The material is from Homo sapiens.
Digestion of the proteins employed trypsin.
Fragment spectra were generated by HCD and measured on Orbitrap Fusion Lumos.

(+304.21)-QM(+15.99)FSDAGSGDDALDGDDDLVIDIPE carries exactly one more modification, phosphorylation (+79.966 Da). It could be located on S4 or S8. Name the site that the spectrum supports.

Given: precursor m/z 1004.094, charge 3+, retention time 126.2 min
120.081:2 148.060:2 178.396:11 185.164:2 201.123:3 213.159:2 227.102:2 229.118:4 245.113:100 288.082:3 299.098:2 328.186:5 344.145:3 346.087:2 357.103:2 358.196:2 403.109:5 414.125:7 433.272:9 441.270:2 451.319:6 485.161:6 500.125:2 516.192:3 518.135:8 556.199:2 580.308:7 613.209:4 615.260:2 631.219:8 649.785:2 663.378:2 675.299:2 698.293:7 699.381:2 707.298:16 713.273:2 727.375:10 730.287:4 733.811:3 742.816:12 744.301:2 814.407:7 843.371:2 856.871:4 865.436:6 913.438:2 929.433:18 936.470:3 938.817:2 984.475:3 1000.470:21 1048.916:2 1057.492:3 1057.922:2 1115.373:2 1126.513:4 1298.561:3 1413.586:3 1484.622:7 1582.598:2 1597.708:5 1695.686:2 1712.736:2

b4 at 814.407, b5 at 929.433 and b6 at 1000.470 can be explained by S8 but not by S4. The residue carrying it is S8: (+304.21)-QM(+15.99)FSDAGS(+79.97)GDDALDGDDDLVIDIPE.

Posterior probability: 0.99
Annotation: 120.081 is Imm-F | 148.060 is y1 | 185.164 is int. LV-CO | 201.123 is int. LD-CO | 213.159 is int. LV | 227.102 is y2-H2O | 229.118 is int. LD | 245.113 is y2 | 288.082 is int. GDD | 328.186 is int. DLV | 344.145 is int. DDL | 346.087 is int. DDD | 358.196 is y3 | 403.109 is int. DGDD | 433.272 is b1 | 441.270 is int. DLVI | 580.308 is b2 | 663.378 is b3-CH4SO | 699.381 is a3 | 727.375 is b3 | 814.407 is b4 | 865.436 is b5-CH4SO | 929.433 is b5 | 936.470 is b6-CH4SO | 1000.470 is b6 | 1057.492 is b7 | 1126.513 is b8-H3PO4 | 1298.561 is b10-H3PO4 | 1413.586 is b11-H3PO4 | 1484.622 is b12-H3PO4 | 1582.598 is b12 | 1597.708 is b13-H3PO4 | 1695.686 is b13 | 1712.736 is b14-H3PO4